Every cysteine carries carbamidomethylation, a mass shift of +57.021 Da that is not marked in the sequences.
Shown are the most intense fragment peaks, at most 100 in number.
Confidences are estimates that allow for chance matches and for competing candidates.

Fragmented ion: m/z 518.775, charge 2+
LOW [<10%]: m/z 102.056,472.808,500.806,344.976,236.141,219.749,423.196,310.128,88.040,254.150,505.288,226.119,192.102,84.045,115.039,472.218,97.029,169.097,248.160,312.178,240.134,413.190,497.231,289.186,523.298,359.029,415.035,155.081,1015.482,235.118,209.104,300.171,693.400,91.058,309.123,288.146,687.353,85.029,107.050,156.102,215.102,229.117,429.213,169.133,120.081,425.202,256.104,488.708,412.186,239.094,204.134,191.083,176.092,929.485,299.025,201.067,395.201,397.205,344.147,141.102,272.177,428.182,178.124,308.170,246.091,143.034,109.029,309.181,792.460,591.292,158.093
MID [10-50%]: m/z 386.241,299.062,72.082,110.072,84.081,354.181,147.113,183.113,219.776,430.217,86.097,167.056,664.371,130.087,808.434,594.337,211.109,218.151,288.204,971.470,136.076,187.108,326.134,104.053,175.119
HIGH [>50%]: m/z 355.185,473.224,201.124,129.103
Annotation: 147.113: y1 +K, 218.151: y2 +A, 289.186: y3 +A, 386.241: y4 +P, 523.298: y5 +H, 594.337: y6 +A, 693.400: y7 +V, 808.434: y8 +D, 229.117: b2 +EV, 344.147: b3 +D, 129.103: y1-18, 130.087: y1-17, 211.109: b2-18, 326.134: b3-18, 425.202: b4-18, 102.056: a1, 201.124: a2, 240.134: int(PAA), 308.170: int(VAH), 423.196: int(DVAH), 72.082: imm V, 84.045: imm E-18, 84.081: imm K-17, 88.040: imm D, 110.072: imm H
Peptide: EVDVAHPAAK
ID confidence: 99%
Modified residues: none
Explained intensity: 37%
Bonds covered: 8 of 9
Observed mass: 1035.535 Da

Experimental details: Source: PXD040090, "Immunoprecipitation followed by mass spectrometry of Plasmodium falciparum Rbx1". The sample was prepared from Plasmodium falciparum 3D7. Proteolysis was carried out with trypsin. Measured on Q Exactive HF (HCD).